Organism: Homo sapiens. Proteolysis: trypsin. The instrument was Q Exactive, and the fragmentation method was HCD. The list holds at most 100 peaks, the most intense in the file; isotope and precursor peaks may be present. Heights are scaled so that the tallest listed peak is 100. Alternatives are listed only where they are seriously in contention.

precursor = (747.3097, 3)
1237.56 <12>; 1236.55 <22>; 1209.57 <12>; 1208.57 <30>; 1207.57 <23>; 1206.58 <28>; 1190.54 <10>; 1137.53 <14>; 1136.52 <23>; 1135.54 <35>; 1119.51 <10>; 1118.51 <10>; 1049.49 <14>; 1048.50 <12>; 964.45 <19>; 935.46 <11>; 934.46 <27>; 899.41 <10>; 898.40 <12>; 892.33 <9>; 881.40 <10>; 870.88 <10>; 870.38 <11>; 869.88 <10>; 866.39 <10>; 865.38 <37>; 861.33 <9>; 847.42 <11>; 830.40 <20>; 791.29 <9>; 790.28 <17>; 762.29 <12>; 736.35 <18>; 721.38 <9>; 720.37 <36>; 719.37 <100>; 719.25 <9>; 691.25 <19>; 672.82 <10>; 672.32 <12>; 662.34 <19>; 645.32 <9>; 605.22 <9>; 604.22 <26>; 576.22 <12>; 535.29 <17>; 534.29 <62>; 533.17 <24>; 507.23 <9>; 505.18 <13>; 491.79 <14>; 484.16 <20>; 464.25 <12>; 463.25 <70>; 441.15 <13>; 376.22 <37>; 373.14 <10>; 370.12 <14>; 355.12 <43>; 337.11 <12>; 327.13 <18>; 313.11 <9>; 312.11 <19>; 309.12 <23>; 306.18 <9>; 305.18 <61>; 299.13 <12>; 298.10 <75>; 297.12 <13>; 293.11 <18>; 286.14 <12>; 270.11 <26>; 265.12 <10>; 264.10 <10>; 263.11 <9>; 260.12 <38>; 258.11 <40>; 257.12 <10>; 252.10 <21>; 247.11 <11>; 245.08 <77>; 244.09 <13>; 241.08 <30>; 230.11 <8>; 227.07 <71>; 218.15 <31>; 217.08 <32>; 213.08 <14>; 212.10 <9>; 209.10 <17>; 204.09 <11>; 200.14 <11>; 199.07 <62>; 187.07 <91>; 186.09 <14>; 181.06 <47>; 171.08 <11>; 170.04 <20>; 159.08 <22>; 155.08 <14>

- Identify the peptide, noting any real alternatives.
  {"EDAGEYECHASNSQGQASASAK": "99%"}

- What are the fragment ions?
  719.37 -> y8, 187.07 -> int. DA, 245.08 -> b2, 298.10 -> b3-H2O, 227.07 -> b2-H2O, 463.25 -> y5, 534.29 -> y6, 305.18 -> y3, 355.12 -> b4-H2O, 258.11 -> int. AGE, 376.22 -> y4, 720.37 -> y8 M+1, 1135.54 -> y12, 217.08 -> a2, 218.15 -> y2, 1208.57 -> y13 M+2, 241.08 -> int. CH, 1206.58 -> y13, 934.46 -> y10, 1207.57 -> y13 M+1, 159.08 -> int. AS, 830.40 -> y9-NH3, 484.16 -> b5-H2O, 662.34 -> y7, 312.11 -> int. CHA, 293.11 -> int. EY, 535.29 -> y6 M+1, 209.10 -> int. HA, 186.09 -> int. QG, 370.12 -> int. ECH, 1049.49 -> y11 M+1, 213.08 -> int. CH-CO, 244.09 -> int. DAG, 441.15 -> int. ECHA, 1048.50 -> y11, 672.32 -> y14++, 464.25 -> y5 M+1, 1209.57 -> y13 M+3, 847.42 -> y9, 870.38 -> y17++ M+1, 935.46 -> y10 M+1, 200.14 -> y2-H2O, 1118.51 -> y12-NH3, 869.88 -> y17++, 265.12 -> int. EY-CO, 373.14 -> b4, 1119.51 -> y12-NH3 M+1, 870.88 -> y17++ M+2, 257.12 -> int. GQA, 645.32 -> y7-NH3, 212.10 -> int. ASA-H2O, 306.18 -> y3 M+1, 313.11 -> int. CHA M+1, 230.11 -> int. ASA